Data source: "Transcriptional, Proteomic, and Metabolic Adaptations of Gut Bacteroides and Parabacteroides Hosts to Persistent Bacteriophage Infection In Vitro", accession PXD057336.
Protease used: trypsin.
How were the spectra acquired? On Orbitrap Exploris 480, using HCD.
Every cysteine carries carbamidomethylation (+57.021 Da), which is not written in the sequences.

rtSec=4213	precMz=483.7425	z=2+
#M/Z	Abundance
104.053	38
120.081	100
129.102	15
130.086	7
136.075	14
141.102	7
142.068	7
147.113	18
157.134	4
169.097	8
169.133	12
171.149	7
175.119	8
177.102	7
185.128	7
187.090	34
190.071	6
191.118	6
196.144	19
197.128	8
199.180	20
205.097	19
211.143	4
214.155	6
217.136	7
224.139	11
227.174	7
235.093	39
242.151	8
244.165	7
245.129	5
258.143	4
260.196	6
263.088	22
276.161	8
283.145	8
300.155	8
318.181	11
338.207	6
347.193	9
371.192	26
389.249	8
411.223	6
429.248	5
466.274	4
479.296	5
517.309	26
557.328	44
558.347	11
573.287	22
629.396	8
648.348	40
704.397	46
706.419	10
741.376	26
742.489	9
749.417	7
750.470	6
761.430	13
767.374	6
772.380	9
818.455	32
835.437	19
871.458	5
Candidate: MMFPLAEK
Est. probability: 0.99
PTMs: none; Theoretical neutral mass: 965.4714 Da; Explained intensity: 40%; Backbone bonds with an ion: 5 of 7; Residues whose order the peaks leave open: P4-L5, A6-E7
Peak assignments:
ion	m/z
y1	147.113
y3	347.193
y5	557.328
y6	704.397
y7	835.437
b2	263.088
y1-H2O	129.102
y1-NH3	130.086
y2-H2O	258.143
a2	235.093
int. PLAE	411.223
int. FPLA	429.248
imm. M	104.053
imm. F	120.081
Apparently also in the isolation window: FGLMQITR, 2+, precursor 483.26. Ions: y1 175.119, b2 205.097, b3 318.181, y3 389.249, y4 517.309, y5 648.348, y6 761.430, y7 818.455